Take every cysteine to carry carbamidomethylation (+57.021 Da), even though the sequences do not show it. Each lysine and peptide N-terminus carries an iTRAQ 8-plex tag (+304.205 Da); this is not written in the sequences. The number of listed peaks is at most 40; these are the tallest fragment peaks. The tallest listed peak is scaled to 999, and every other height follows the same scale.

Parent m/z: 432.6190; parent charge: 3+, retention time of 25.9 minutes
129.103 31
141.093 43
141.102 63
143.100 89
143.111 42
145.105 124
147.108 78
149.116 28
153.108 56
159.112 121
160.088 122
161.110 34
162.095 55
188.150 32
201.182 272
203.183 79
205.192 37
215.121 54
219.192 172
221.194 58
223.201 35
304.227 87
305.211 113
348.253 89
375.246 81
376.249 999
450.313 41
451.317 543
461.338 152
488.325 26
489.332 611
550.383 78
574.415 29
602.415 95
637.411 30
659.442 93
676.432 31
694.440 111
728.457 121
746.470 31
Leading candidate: ALLGSVK
ID confidence: confident
Mods: only the fixed ones
Error: -6.3 ppm
Intensity explained: 63%
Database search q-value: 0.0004
Stretches of unproven order: none
Annotated peaks:
  305.211 cleaved tag
  348.253 a(1)
  376.249 b(1)
  451.317 y(1)
  461.338 a(2)
  489.332 b(2)
  550.383 y(2)
  574.415 a(3)
  602.415 b(3)
  637.411 y(3)
  659.442 b(4)
  676.432 y(4)-H2O
  694.440 y(4)
  728.457 b(5)-H2O
  746.470 b(5)

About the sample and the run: Sample origin: Mus musculus. Conditions of this sample: material: cultured fibroblast cells; time: 24 h treatment; medium: DMEM with 10% fetal bovine serum; mixed in run: normal NIH-3T3 and Ras-transformed NIH-3T3 cells treated with vehicle (DMSO), geldanamycin, PU-H71 or pochoxime A. For digestion, trypsin was used. Spectrometer: TripleTOF 5600.